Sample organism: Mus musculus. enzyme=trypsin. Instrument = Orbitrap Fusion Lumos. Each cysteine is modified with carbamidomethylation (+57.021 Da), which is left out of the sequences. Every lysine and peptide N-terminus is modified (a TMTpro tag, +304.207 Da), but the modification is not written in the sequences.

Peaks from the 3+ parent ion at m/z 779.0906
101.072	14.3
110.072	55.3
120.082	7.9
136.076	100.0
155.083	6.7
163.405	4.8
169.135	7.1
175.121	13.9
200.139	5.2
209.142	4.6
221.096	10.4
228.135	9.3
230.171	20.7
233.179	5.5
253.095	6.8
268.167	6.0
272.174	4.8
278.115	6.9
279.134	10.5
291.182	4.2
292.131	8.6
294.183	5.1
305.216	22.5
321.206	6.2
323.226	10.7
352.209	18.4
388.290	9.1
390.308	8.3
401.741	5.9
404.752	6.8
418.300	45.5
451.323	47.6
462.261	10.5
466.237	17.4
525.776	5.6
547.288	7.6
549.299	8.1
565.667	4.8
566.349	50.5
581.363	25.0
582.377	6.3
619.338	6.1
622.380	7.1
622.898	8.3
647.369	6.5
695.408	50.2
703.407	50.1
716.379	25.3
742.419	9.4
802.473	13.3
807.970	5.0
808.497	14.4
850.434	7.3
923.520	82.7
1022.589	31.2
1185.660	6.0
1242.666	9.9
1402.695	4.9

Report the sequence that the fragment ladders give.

Precursor (3+) at m/z 779.0906: neutral mass 2334.250 Da.

Start at 19.018 (water plus a proton) and follow the y series from the C-terminus:
y1 451.323: +432.305 = K(+304.21)
y2 566.349: +115.026 = D
y3 703.407: +137.058 = H
y4 802.473: +99.066 = V
Intact peptide (MH+) less the final y ion: 1532.78 = unidentified residues

b ions: N-terminus first, starting mass one proton (1.007):
b1 418.300: +417.293 = L/I with the terminal +304.21
b2 581.363: +163.063 = Y
b3 695.408: +114.045 = N
b4 808.497: +113.089 = L/I
b5 923.520: +115.023 = D
b6 1022.589: +99.069 = V
b7 1185.660: +163.071 = Y
b8 1242.666: +57.006 = G

Given the precursor mass, the b ion at 1242.666 and the y ion at 802.473 break bonds that are 291.13 apart: tentatively Q + Y, order unknown

What the steps support is LYNLDVYG<291.13>VHDK; they leave the rest open. I and L are not distinguished.

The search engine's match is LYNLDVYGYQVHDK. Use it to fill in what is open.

YQ weighs 291.122, for the gap of 291.13.
Its calculated mass is 2334.251 Da, and the precursor gives 2334.250.

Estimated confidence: 0.99
Identified fragments: immonium Q 101.072, immonium H 110.072, immonium Y 136.076, internal NL-CO 200.139, internal NL 228.135, internal HD 253.095, internal YN 278.115, internal YQ 292.131, tag ion 305.216, y3++ 352.209, a1 390.308, y4++ 401.741, b1 418.300, y1 451.323, y2 566.349, b2 581.363, b3 695.408, y3 703.407, y4 802.473, b4 808.497, b5 923.520, b6 1022.589, b7 1185.660, b8 1242.666